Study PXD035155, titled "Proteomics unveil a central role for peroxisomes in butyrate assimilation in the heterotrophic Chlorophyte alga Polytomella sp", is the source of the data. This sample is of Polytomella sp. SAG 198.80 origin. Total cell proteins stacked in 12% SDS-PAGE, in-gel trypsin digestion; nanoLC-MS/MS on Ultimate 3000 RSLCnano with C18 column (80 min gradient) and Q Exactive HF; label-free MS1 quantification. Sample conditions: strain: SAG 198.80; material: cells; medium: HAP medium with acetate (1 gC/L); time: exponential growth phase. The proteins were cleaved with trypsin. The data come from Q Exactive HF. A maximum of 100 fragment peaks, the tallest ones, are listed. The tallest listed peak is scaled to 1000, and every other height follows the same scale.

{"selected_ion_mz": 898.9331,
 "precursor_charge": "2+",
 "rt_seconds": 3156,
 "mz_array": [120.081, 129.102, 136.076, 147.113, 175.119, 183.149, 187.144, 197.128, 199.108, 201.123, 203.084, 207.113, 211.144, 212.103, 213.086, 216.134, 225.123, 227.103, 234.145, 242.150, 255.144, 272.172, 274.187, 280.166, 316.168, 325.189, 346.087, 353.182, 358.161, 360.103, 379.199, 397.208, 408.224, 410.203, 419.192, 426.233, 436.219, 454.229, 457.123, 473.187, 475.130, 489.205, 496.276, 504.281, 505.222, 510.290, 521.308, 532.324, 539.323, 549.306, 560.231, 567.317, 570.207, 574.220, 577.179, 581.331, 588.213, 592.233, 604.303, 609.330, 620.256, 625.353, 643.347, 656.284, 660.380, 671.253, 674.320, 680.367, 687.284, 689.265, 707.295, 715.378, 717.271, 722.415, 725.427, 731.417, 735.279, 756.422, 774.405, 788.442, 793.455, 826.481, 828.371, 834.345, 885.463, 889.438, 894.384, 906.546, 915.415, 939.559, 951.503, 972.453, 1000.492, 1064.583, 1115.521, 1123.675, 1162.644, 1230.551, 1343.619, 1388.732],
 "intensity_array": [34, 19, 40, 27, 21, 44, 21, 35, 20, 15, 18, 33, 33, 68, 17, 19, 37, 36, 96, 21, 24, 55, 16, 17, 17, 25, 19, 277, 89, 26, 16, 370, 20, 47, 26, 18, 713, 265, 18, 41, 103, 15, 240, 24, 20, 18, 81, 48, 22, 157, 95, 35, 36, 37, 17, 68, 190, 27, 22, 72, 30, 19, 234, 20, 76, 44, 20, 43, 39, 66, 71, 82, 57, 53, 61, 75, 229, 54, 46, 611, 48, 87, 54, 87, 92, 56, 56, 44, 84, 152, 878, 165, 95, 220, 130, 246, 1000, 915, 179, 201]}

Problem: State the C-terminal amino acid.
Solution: Lysine, symbol K.

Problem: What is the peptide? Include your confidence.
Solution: [Gln->pyro-Glu]-QLQTIDDDELFVYSK, very high, 99%

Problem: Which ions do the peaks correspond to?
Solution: 120.081 (Imm-F) | 129.102 (y(1)-18) | 136.076 (Imm-Y) | 147.113 (y(1)) | 197.128 (a(2)) | 207.113 (b(2)-18) | 216.134 (y(2)-18) | 225.123 (b(2)) | 234.145 (y(2)) | 325.189 (a(3)) | 346.087 (int. DDD) | 353.182 (b(3)) | 358.161 (int. DEL) | 360.103 (int. DDE) | 379.199 (y(3)-18) | 397.208 (y(3)) | 426.233 (a(4)) | 436.219 (b(4)-18) | 454.229 (b(4)) | 473.187 (int. DDEL) | 475.130 (int. DDDE) | 496.276 (y(4)) | 549.306 (b(5)-18) | 567.317 (b(5)) | 643.347 (y(5)) | 756.422 (y(6)) | 885.463 (y(7)) | 894.384 (b(8)-18) | 1000.492 (y(8)) | 1115.521 (y(9)) | 1230.551 (y(10))